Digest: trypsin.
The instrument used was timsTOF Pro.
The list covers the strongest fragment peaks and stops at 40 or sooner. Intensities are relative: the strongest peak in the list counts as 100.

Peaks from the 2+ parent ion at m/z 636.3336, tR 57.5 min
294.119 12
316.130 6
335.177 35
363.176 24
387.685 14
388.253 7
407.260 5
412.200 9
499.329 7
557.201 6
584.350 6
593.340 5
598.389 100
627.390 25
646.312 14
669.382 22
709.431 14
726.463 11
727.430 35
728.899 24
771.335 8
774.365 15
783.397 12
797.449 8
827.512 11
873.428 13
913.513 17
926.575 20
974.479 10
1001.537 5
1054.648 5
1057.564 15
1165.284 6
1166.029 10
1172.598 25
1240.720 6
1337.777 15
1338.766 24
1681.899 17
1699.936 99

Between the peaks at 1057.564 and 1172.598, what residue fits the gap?
The spacing of 115.034 matches aspartate (D), whose residue mass is 115.027.

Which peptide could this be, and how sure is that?
  VDGSWEPLLQK 99%

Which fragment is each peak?
388.253 -> y3 | 598.389 -> y5 | 727.430 -> y6 | 913.513 -> y7 | 1057.564 -> y9 | 1172.598 -> y10 | 771.335 -> b7 | 709.431 -> y6-H2O

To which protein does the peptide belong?
Zona pellucida sperm-binding protein 1/4 Ig-like domain-containing protein (A0A8C1IC87, Cyprinus carpio), residues 200 to 210 (shared; other genes: 3).

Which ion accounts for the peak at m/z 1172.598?
Identity of m/z 1172.598: y10 - the last 10 residues (DGSWEPLLQK), charge 1+.

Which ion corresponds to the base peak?
m/z 598.389 corresponds to y5, i.e. the last 5 residues (PLLQK), charge 1+.